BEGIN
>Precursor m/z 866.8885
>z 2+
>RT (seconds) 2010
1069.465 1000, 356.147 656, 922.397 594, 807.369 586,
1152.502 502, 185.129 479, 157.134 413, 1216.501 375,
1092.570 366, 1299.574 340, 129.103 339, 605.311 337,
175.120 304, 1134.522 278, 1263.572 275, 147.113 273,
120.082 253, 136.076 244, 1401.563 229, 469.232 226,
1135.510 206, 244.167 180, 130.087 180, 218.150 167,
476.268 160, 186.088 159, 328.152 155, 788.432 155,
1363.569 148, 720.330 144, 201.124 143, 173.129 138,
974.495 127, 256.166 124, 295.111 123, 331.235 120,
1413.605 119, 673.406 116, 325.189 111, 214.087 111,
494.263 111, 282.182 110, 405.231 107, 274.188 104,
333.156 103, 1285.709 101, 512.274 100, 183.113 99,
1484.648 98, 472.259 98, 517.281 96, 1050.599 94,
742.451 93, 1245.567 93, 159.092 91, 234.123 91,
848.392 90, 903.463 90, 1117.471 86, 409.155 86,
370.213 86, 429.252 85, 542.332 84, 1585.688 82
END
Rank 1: no peptide assigned

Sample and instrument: The digesting enzyme was trypsin. The instrument in this experiment was Q Exactive HF; ions were fragmented by HCD.